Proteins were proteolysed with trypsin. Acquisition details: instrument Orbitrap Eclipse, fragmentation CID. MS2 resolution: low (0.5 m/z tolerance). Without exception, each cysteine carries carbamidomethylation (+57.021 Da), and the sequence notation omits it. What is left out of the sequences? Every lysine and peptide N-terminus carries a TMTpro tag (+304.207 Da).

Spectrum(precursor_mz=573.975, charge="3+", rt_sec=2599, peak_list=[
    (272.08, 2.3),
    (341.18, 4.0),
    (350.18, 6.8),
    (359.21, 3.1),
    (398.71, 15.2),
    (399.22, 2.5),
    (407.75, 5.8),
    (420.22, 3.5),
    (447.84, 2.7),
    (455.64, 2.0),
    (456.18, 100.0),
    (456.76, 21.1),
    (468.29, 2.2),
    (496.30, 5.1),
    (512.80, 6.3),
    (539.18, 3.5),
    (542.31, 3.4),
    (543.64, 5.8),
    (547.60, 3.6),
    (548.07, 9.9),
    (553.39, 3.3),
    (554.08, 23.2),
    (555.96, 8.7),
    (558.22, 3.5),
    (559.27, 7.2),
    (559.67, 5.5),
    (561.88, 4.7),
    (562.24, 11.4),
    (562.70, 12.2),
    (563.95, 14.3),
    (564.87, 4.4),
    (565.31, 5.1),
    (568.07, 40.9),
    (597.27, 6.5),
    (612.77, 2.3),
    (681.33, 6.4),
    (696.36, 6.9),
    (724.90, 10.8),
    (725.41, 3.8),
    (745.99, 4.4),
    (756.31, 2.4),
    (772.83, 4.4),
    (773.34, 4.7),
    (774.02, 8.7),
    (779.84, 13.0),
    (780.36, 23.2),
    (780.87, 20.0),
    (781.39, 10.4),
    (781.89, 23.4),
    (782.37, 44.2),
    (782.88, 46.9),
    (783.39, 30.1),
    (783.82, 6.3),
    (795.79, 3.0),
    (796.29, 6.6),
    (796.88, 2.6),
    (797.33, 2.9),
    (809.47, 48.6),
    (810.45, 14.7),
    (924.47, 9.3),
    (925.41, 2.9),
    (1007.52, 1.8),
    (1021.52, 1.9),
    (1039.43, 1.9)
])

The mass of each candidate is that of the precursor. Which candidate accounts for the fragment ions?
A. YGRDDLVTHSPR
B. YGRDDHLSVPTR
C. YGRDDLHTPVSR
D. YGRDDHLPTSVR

The peptide is YGRDDLVTHSPR (A). b and y ions with a match: 19 for A, 11 for B, 13 for C and 11 for D.

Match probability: 99%
Peak assignments:
272.08 → y2
359.21 → y3
398.71 → b4^2+
456.18 → b5^2+
468.29 → b1
496.30 → y4
512.80 → b6^2+
562.70 → b7^2+
568.07 → p-H2O^3+
597.27 → y5
696.36 → y6
724.90 → b10^2+
796.29 → b4
809.47 → y7
810.45 → y7 isotope
924.47 → y8
925.41 → y8 isotope
1039.43 → y9